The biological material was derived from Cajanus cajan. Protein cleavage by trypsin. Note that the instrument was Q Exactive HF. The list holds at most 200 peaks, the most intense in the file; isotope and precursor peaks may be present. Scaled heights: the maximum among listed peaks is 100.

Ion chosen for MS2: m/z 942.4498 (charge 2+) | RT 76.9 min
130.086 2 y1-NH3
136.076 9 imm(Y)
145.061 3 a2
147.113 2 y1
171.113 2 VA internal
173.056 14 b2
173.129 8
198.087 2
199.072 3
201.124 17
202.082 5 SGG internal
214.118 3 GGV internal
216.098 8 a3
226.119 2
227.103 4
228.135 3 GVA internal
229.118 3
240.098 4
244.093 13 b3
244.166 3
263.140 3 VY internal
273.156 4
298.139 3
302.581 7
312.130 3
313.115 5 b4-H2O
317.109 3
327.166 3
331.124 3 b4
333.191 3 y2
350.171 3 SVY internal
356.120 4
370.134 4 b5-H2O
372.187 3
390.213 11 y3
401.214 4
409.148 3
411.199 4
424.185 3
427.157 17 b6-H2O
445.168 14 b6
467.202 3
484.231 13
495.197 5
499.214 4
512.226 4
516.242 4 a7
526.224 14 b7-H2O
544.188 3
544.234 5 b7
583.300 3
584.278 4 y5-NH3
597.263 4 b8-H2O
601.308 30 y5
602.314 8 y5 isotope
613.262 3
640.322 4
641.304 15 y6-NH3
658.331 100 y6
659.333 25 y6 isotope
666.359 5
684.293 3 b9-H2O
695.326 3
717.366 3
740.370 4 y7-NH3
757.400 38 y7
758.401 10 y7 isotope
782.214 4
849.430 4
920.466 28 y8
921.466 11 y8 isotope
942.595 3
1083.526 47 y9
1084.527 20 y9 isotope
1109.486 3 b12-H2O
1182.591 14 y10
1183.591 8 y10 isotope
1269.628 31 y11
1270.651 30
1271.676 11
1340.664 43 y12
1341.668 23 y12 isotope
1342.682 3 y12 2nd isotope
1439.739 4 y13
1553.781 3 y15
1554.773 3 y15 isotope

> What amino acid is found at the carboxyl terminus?
That is lysine (K).

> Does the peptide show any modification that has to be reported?
No, there is none to report.

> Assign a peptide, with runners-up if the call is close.
DGASGGVASVYYVGPNGWK, near certain

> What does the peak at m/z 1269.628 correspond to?
At m/z 1269.628: y11, corresponding to the last 11 residues (SVYYVGPNGWK), charge 1+.

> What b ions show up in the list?
b2, b3, b4, b6 and b7.

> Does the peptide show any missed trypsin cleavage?
No, none.

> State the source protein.
Proteasome subunit beta (KK1_008769, A0A151TRD5), residues 222 to 240.